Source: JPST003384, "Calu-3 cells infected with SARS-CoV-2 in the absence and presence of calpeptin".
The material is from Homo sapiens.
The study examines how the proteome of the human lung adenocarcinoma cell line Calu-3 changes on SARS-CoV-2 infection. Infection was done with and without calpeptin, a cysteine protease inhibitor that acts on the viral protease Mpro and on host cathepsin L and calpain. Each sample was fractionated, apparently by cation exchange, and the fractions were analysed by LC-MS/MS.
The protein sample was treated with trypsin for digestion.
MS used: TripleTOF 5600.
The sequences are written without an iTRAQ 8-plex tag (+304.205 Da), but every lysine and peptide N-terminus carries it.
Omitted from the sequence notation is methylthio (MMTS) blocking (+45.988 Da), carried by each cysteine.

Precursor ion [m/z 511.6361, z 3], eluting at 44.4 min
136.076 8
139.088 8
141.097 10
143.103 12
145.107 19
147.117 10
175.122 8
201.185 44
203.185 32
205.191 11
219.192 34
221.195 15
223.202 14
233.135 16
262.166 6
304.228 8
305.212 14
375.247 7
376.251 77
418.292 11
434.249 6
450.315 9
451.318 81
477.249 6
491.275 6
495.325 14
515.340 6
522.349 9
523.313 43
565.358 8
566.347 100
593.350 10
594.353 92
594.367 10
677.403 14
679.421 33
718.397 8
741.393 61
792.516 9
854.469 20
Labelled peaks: 451.318 y1 +K | 566.347 y2 +D | 679.421 y3 +I | 792.516 y4 +I | 376.251 b1 +A | 523.313 b2 +F | 594.353 b3 +A | 741.393 b4 +M[Oxidation] | 854.469 b5 +I | 495.325 a2 | 305.212 tag ion
Sequence: AFAM[Oxidation]IIDK (99%)
Modifications: oxidation on M4
Molecular formula: C56[13C]14H117N15[15N]2O18S
Explained intensity: 60%
Backbone bonds with an ion: 7 of 7
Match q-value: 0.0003